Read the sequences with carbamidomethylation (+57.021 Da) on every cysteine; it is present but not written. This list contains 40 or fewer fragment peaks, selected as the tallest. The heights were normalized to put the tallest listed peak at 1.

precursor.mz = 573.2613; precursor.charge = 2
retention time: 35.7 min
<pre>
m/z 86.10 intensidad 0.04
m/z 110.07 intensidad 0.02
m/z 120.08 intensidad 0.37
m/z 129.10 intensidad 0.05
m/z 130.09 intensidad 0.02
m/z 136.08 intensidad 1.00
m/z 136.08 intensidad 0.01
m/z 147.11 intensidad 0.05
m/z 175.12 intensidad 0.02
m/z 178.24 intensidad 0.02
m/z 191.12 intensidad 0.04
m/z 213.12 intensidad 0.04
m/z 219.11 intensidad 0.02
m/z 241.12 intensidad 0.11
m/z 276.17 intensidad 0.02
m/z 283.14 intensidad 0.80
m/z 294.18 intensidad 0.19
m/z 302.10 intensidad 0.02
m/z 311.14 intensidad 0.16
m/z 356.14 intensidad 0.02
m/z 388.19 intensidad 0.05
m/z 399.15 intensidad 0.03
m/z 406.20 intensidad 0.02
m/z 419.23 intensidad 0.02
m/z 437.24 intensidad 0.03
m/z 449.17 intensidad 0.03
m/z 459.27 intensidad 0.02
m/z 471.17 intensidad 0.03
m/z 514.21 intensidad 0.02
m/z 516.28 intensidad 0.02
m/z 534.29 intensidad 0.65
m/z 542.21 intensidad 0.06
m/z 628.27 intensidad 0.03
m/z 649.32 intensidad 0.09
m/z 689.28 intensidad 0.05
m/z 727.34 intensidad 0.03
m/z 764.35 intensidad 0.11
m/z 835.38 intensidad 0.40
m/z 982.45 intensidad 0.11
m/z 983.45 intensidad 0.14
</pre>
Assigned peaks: {"y1 +K": 147.11, "y2 +F": 294.18, "y3 +E(+14.02)": 437.24, "y4 +P": 534.29, "y5 +D": 649.32, "y6 +D": 764.35, "y7 +A": 835.38, "y8 +F": 982.45, "b2 +YF": 311.14, "y1-H2O": 129.10, "y1-NH3": 130.09, "y2-H2O": 276.17, "y3-H2O": 419.23, "y4-H2O": 516.28, "a2": 283.14, "internal-FA-CO": 191.12, "internal-PE(+14.02)-CO": 213.12, "internal-FA": 219.11, "internal-PE(+14.02)": 241.12, "internal-ADD": 302.10, "internal-DPE(+14.02)": 356.14, "internal-PE(+14.02)F": 388.19, "internal-ADDP": 399.15, "internal-FADD": 449.17, "internal-DDPE(+14.02)": 471.17, "F immonium": 120.08, "Y immonium": 136.08}
Likeliest peptide: YFADDPE(+14.02)FK
ID confidence: strong, 90%
Elemental formula: C55H72N10O17
Precursor mass error: +0.3 ppm
Explained intensity: 90%
Precursor neutral mass: 1144.508 Da
Stretches of unproven order: none

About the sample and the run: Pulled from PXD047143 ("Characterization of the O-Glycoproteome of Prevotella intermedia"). Origin (species): Prevotella intermedia ATCC 25611 = DSM 20706. Cells lysed and fractionated; SDS-PAGE into 12 gel segments, in-gel trypsin digestion; Dionex UHPLC with Orbitrap Fusion Lumos, FAIMS, HCD/CID/ETD/EThcD. The sample: strain: ATCC 25611. For digestion, trypsin was used. Data were collected with HCD fragmentation on Orbitrap Fusion Lumos.